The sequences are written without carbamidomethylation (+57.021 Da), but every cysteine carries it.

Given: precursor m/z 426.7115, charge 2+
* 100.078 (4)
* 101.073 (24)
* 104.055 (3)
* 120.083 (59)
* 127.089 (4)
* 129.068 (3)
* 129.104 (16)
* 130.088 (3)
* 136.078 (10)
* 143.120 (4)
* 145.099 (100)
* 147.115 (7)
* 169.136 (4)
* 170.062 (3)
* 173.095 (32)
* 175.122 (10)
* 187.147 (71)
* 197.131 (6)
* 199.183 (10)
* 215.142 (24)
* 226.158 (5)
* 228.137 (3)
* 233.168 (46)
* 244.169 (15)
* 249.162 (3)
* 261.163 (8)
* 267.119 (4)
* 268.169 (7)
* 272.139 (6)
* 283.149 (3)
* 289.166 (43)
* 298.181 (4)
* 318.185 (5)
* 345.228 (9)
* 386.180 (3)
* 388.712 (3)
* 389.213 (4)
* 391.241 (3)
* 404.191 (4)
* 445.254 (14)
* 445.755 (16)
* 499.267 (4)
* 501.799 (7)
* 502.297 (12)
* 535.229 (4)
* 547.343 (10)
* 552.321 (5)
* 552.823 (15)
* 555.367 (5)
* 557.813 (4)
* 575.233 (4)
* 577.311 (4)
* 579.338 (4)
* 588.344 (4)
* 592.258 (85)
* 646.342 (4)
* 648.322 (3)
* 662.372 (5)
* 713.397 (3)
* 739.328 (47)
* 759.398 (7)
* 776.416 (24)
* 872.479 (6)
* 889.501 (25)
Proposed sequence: IFGMDNR
Reliability: 0.99
Other contenders: nothing close
Modified residues: none
Error: +14.6 ppm
Share of listed intensity explained: 36%
Bonds covered: 6 of 6
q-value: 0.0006
Stretches of unproven order: none
Peak labels: 104.055 = immonium M | 120.083 = immonium F | 175.122 = y1 | 233.168 = a2 | 261.163 = b2 | 272.139 = y2-NH3 | 289.166 = y2 | 318.185 = b3 | 386.180 = y3-H2O | 404.191 = y3 | 575.233 = y5-NH3 | 592.258 = y5 | 739.328 = y6
Probable second peptide in the scan: TATLLNDRFPK, 3+, precursor 425.91. Ions: 147.115 = y1 | 173.095 = b2 | 244.169 = y2 | 391.241 = y3 | 547.343 = y4 | 662.372 = y5 | 776.416 = y6 | 889.501 = y7

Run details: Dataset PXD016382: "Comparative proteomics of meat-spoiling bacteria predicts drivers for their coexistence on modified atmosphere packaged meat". The sample: material: bacterial cells; medium: meat simulation medium; time: exponential growth phase. The proteins had been digested by trypsin. Instrument used: Q Exactive HF-X. Fragmentation used: HCD.